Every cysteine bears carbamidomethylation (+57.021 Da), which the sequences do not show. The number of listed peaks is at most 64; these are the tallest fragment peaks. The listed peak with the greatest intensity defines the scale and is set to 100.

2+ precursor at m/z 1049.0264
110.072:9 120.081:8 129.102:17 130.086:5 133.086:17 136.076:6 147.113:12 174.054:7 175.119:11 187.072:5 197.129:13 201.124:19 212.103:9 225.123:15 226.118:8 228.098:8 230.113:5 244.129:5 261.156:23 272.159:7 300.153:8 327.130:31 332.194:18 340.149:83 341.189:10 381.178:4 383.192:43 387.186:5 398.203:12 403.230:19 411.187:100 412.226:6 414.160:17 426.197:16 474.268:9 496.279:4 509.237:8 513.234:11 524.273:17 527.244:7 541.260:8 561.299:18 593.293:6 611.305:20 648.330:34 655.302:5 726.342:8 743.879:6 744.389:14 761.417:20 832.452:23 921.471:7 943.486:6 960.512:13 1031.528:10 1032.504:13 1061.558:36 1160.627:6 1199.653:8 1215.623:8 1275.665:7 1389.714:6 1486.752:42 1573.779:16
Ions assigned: y1 = 147.113; y2 = 261.156; y3 = 332.194; y4 = 403.230; y5 = 474.268; y6 = 561.299; y7 = 648.330; y8 = 761.417; y9 = 832.452; y10 = 960.512; y11 = 1061.558; y12 = 1160.627; y13 = 1275.665; y15 = 1486.752; y15++ = 743.879; y16 = 1573.779; b2 = 225.123; b3 = 340.149; b4 = 411.187; b5 = 524.273; b6 = 611.305; y1-H2O = 129.102; y1-NH3 = 130.086; y2-NH3 = 244.129; y8-NH3 = 744.389; y10-NH3 = 943.486; b6-H2O = 593.293; a2 = 197.129; a4 = 383.192; a5 = 496.279; int DA = 187.072; int LS = 201.124; int PN = 212.103; int TQ = 230.113; int ALS = 272.159; int IDA = 300.153; int PND = 327.130; int DALS = 387.186; int LSPN = 412.226; int SPND = 414.160; int PNDV = 426.197; int PNDVT = 527.244; int PNDVTQ = 655.302
Matches:
  (pyro)-QIDALSPNDVTQALSSAAANK | 0.99
Chemical formula: C88H145N25O34
Monoisotopic mass: 2096.0386 Da
Share of listed intensity explained: 81%
Backbone bonds with an ion: 18 of 20
Protein: Cytochrome b-c1 complex subunit 2, mitochondrial (LOC118272415, A0A9R0EMD9)
Protein's organism: Spodoptera frugiperda
Precursor neutral mass: 2096.038 Da
Residues whose order the peaks leave open: Q1-I2, P7-N8

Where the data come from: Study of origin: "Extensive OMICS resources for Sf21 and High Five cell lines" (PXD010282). Species listed for the study: Spodoptera frugiperda and Trichoplusia ni. Recorded for this sample: strain: Sf21; material: cells; extract: tryptic peptides, high pH reversed-phase prefractionated; method: MaxQuant Andromeda peak list, HCD FTMS. Proteolysis was carried out with trypsin. Fragment m/z values are singly charged equivalents where a charge could be assigned, and as recorded otherwise.